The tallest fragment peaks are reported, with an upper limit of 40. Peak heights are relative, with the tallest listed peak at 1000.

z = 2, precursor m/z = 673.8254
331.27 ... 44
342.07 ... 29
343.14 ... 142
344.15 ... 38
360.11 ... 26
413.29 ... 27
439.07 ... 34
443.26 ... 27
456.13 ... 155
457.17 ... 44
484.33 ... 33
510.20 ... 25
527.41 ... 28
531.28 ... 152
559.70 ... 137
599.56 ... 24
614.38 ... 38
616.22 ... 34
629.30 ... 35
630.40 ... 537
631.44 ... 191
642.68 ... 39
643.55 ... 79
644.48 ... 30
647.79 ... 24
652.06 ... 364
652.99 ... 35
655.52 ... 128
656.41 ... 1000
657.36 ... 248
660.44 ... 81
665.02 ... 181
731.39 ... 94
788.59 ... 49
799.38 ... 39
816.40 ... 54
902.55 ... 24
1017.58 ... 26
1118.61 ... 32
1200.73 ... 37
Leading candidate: DITDK[Carbamyl]AEPTGEK 90%
PTMs: carbamylation on K5 | Molecular formula: C55H91N15O24 | Theoretical neutral mass: 1345.6361 Da | Mass error: +0.1 ppm | Cleavages seen: 6 of 11 | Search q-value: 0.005 | Protein's organism: Bacillus subtilis
Fragment ions:
531.28 → y5
660.44 → y6
731.39 → y7
902.55 → y8
1017.58 → y9
1118.61 → y10
559.70 → y10^2
816.40 → b7
799.38 → b7-17
665.02 → parent-18^2

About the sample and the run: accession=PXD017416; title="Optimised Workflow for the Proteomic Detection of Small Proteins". Taxon: Bacillus subtilis subsp. subtilis str. 168. Experimental condition: strain: 168 trp+; material: cells; extract: Lys-C digest; method: LTQ Orbitrap Elite, CID. Fragmentation type: CID. Fragment masses are of low resolution, good to about 0.5 m/z.